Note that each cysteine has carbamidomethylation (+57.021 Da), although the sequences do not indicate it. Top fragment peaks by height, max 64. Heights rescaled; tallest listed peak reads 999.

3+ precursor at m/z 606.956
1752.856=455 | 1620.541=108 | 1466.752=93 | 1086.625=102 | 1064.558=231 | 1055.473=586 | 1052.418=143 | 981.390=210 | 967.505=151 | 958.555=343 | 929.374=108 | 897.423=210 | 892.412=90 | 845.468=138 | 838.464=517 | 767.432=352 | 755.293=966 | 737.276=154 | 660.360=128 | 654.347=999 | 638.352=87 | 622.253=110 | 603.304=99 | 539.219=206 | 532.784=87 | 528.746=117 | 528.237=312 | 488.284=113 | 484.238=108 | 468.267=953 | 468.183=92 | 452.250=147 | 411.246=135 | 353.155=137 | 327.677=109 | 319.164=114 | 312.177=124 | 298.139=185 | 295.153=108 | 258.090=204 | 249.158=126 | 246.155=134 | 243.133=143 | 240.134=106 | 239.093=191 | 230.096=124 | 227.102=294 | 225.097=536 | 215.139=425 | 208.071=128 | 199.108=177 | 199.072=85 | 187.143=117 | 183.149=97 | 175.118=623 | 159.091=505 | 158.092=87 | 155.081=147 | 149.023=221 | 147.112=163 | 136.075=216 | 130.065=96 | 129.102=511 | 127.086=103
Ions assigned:
654.347	y5
755.293	b7
468.267	y4
175.118	y1
225.097	b2
838.464	y7
159.091	immonium W
767.432	y6
227.102	internal-PE
1064.558	y9
981.390	b9
539.219	b5
298.139	internal-PEA
199.108	internal-PE-CO
737.276	b7-H2O
967.505	y8
1052.418	b10
353.155	b3
411.246	y3
312.177	y2
319.164	y5-NH3++
622.253	b6-H2O
327.677	y5++
295.153	y2-NH3
468.183	b4
158.092	y1-NH3
532.784	y9++
Putative peptide: SHQDATDPEALWGVHR
Match confidence: 0.99
PTMs: none; Chemical formula: C78H115N25O26; Bond coverage: 13 of 15; Stretches of unproven order: S1-H2, T6-D7

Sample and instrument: The sample was obtained from Rattus norvegicus. Sample conditions: material: bone marrow mesenchymal stem cells (lysate); pull-down: anti-IPO7 antibody; extract: immunoprecipitate. Digestion protease: trypsin. Acquisition was done on Q Exactive. Multiply charged fragments may be listed at their singly charged m/z, since the data were charge-deconvoluted.